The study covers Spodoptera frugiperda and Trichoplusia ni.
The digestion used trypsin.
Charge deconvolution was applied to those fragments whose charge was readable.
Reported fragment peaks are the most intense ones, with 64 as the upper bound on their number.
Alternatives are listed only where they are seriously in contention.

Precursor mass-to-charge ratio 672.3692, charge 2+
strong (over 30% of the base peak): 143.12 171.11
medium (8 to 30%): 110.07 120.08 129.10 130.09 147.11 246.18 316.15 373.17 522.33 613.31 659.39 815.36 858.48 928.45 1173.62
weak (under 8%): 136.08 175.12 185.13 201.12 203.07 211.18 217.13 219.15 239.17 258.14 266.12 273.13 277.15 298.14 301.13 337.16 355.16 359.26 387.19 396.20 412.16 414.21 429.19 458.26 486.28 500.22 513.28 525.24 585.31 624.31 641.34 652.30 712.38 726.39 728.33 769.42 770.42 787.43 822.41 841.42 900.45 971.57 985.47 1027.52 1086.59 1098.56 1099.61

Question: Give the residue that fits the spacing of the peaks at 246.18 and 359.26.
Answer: The gap amounts to 113.08; the matching residue is leucine or isoleucine (L/I) at residue mass 113.08.

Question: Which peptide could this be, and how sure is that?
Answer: GISDLAQHYLVK
P(correct): 99%
Could also be: none close

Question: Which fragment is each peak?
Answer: y_1 147.11, y_2 246.18, y_3 359.26, y_4 522.33, y_5 659.39, y_7 858.48, y_8 971.57, y_9 1086.59, y_10 1173.62, b_2 171.11, b_3 258.14, b_4 373.17, b_8 822.41, b_9 985.47, b_10 1098.56, y_1-18 129.10, y_1-17 130.09, y_6-17 770.42, b_4-18 355.16, a_2 143.12, LA internal 185.13, IS internal 201.12, SD internal 203.07, QH internal 266.12, HY-28 internal 273.13, YL internal 277.15, HY internal 301.13, ISD internal 316.15, AQH internal 337.16, SDLA internal 387.19, HYL internal 414.21, QHY internal 429.19, AQHY internal 500.22, HYLV internal 513.28, Imm-H 110.07, Imm-Y 136.08